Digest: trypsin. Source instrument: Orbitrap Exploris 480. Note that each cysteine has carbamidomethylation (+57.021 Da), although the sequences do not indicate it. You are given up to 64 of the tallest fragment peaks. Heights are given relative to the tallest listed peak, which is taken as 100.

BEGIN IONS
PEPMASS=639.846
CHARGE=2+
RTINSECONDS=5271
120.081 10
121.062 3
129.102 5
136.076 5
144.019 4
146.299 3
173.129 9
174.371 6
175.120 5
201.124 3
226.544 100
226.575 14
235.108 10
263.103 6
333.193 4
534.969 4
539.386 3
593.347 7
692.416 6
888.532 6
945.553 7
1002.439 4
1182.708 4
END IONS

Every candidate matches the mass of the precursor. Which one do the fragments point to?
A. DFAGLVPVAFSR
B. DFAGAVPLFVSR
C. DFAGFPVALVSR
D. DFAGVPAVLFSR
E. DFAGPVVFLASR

E: DFAGPVVFLASR.

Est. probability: 0.99
Identified fragments: {"120.081": "imm F", "175.120": "y1", "235.108": "a2", "263.103": "b2", "333.193": "y3", "593.347": "y5", "692.416": "y6", "888.532": "y8", "945.553": "y9"}